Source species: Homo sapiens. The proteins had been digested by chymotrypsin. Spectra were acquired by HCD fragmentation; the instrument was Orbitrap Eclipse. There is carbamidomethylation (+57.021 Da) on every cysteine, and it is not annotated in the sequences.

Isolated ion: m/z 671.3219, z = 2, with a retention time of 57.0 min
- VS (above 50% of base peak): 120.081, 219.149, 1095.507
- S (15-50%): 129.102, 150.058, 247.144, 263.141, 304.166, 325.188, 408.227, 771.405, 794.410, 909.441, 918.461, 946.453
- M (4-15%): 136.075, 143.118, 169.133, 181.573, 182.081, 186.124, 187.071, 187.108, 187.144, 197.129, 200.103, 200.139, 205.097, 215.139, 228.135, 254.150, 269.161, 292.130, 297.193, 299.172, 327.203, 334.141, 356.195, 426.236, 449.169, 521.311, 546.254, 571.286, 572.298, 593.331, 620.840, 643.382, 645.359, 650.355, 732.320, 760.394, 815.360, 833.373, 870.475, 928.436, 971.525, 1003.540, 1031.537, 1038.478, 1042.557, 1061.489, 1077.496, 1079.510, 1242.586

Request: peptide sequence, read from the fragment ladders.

Precursor: m/z 671.3219; charge: 2+; neutral mass: 1340.629 Da.

Reading the y ions from the C-terminus, with water plus a proton (19.018) as the start:
y1 150.058: +131.040 = M
y2 263.141: +113.083 = L/I
y? 593.331: +330.190 = a gap of unknown composition
y? 650.355: +57.024 = G
y? 794.410: +144.055 = possibly G + S (order not shown)
y? 909.441: +115.031 = D
y? 1038.478: +129.037 = E
y? 1095.507: +57.029 = G
y? 1242.586: +147.079 = F
Interval from the last y ion to the full peptide (MH+): 99.05 = V

With a proton (1.007) as the starting point, the b ladder from the N-terminus reads:
b2 247.144: +246.137 = possibly F + V (order not shown)
b3 304.166: +57.022 = G
b? 1079.510: +775.344 = a gap of unknown composition
What remains between the final b ion and the whole peptide (MH+, less water)? 244.12 = possibly F + P, or L/I + M (order not shown)

These steps get as far as VFGED[144.055]G[330.190]LM, leaving the gaps open. Each L may be isoleucine.

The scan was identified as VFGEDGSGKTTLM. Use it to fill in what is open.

The gap of 144.055 is GS, calculated 144.053.
The gap of 330.190 is KTT, calculated 330.190.
Whole peptide: calculated 1340.628 Da, measured 1340.629.

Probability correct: 99%
Peak identities:
- immonium F, 120.081
- y1, 150.058
- internal-GK, 186.124
- internal-GE, 187.071
- internal-TL-CO, 187.144
- internal-TL-H2O, 197.129
- internal-FG, 205.097
- internal-TL, 215.139
- a2, 219.149
- b2, 247.144
- y2, 263.141
- b3, 304.166
- internal-FGE, 334.141
- internal-FGED, 449.169
- y5, 593.331
- y6, 650.355
- y8, 794.410
- y9, 909.441
- y10, 1038.478
- b11-H2O, 1061.489
- y11-H2O, 1077.496
- b11, 1079.510
- y11, 1095.507
- y12, 1242.586